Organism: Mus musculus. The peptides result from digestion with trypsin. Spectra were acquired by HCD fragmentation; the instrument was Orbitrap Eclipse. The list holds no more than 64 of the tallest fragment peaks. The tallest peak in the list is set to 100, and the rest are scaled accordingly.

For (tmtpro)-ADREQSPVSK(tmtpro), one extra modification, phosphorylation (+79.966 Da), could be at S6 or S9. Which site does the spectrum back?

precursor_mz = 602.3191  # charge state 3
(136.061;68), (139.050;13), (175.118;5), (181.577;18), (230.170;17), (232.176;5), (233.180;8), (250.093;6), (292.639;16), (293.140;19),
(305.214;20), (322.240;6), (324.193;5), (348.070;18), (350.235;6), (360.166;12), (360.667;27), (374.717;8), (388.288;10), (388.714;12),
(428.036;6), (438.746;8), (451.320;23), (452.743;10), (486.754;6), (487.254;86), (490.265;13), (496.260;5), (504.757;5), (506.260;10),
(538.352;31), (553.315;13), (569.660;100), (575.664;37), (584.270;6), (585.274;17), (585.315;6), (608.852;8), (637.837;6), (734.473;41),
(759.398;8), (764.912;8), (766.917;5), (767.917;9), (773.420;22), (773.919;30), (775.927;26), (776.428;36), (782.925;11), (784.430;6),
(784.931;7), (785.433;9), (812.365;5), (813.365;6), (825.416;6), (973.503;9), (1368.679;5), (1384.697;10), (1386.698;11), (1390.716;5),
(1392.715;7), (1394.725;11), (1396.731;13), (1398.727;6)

A fit to y2 at 538.352 and y4 at 734.473 is obtained with S6 and not with S9. The peptide is (tmtpro)-ADREQS(ph)PVSK(tmtpro), with the modification on S6.

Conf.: near certain
Peaks accounted for: 451.320 is y1 | 538.352 is y2 | 734.473 is y4 | 324.193 is b3^2 | 776.428 is b4 | 388.714 is b4^2 | 452.743 is b5^2 | 506.260 is y6-H2O^2 | 608.852 is y8-H3PO4^2 | 759.398 is b4-NH3 | 973.503 is b6-H3PO4 | 487.254 is b6-H3PO4^2 | 585.315 is b8-H3PO4^2 | 569.660 is p-H3PO4^3 | 305.214 is tag ion